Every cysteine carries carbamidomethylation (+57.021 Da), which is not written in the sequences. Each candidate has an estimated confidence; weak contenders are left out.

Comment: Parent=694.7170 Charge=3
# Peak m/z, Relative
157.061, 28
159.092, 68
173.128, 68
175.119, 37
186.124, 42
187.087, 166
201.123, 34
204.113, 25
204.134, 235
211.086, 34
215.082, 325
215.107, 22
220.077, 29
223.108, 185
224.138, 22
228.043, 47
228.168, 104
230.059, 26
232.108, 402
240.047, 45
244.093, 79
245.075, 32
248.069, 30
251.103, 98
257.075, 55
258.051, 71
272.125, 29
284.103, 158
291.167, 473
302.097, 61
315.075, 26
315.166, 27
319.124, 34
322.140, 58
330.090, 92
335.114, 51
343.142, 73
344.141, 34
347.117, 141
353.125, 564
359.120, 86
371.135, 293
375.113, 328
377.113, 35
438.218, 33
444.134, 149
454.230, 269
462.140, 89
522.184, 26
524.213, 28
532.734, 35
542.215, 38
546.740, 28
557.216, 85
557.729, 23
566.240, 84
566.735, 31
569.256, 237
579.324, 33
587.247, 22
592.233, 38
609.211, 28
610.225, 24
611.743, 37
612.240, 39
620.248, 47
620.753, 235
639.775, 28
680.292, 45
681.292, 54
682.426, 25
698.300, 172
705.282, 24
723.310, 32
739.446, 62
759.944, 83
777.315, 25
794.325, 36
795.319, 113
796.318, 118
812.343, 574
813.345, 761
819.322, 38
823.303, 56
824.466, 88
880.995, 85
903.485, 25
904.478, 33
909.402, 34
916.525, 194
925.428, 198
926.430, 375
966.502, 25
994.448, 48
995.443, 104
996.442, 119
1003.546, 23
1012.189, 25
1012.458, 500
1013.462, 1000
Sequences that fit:
#1 SYALELRPGDLQGPPIISR (very likely, 90%)
Mods: none
Chemical formula: C93H152N26O28
Precursor mass error: +1.1 ppm
Explained intensity: 7%
Bond coverage: 7 of 18
Source protein: ADAM metallopeptidase domain 15 (ADAM15, A0A5F5PT72)
Species: Equus caballus
Neutral mass: 2081.129 Da
Order taken from the database: S1-Y2, L6-Q12, P14-S18
Annotated peaks: 175.119 is y1 | 682.426 is y6 | 739.446 is y7 | 759.944 is y14^2 | 824.466 is y15^2 | 916.525 is y17^2 | 251.103 is b2 | 322.140 is b3 | 223.108 is a2

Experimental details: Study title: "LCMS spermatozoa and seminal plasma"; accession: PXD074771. Biological source: Equus caballus. Sample conditions: material: seminal plasma. The sample was digested using trypsin. Setup: Q Exactive HF, HCD.